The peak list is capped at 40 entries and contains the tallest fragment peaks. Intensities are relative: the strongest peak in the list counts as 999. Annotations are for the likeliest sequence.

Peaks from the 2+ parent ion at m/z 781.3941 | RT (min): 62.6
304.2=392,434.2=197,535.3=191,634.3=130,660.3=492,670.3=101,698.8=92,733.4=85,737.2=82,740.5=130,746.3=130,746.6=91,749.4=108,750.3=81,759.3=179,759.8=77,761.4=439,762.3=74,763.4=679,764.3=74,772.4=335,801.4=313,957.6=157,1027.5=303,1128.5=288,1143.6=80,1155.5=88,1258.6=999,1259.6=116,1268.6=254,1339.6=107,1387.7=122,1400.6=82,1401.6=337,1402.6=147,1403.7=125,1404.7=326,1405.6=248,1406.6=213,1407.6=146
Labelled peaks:
y2	304.2
b1	434.2
b2	535.3
a4	733.4
b4	761.4
b4 isotope	762.3
precursor-18(2+)	772.4
y6	801.4
b6	957.6
y8	1027.5
y9	1128.5
b7	1143.6
b8	1258.6
b8 isotope	1259.6
b9	1387.7
Top hit: (tmtpro)-ETPEPVWDER
Assignment confidence: almost certain, 99%
Bonds covered: 7 of 9 | Precursor neutral mass: 1560.774 Da | Order not fixed by the main ion series: P3-E4, P5-V6

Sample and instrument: Source organism: Streptomyces formicae. The sample: material: whole-cell biomass; medium: SFM agar; time: 5 days growth. Digested with trypsin. Run on Orbitrap Eclipse, fragmented with CID. The fragment scans are low resolution (about ±0.5 m/z).